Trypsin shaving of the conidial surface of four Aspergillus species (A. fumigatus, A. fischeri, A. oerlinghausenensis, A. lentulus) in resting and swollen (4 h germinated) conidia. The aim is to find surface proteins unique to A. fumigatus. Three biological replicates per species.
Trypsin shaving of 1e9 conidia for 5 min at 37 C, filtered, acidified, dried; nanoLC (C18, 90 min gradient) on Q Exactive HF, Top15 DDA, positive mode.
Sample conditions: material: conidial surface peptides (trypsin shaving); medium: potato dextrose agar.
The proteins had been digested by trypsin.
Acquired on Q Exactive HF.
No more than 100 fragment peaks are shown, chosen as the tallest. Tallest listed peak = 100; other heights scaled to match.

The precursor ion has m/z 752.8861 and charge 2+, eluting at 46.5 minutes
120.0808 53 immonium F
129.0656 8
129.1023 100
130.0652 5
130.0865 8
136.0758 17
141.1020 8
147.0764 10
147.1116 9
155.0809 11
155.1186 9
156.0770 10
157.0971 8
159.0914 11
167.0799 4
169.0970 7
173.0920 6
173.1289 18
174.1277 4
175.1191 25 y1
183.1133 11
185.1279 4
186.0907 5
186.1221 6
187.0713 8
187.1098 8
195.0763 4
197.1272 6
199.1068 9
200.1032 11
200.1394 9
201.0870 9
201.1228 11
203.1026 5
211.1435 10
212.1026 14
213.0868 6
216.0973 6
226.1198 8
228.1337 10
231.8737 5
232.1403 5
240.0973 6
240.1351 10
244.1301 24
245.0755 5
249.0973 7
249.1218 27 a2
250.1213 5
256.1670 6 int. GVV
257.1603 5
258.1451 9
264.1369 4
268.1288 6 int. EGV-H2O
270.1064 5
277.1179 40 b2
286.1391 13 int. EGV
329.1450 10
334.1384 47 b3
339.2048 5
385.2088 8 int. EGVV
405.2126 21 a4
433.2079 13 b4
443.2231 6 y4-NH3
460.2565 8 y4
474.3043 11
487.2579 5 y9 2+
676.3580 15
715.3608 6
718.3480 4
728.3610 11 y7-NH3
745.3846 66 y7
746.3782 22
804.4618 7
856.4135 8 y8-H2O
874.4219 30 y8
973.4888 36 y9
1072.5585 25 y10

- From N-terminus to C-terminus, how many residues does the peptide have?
  Its length is 14 residues.

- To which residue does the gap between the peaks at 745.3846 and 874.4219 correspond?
  The observed gap, 129.0373, agrees with the residue mass of glutamate (E), 129.0426.

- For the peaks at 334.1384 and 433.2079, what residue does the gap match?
  The gap amounts to 99.0695; the matching residue is valine (V) at residue mass 99.0684.

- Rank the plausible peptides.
  FEGVVVEPTSPTSR [high]

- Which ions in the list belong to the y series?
  y1, y4, y7, y8, y9 and y10.

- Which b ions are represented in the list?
  b2, b3 and b4.

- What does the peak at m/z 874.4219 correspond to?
  m/z 874.4219, ion y8, the last 8 residues (EPTSPTSR), charge 1+.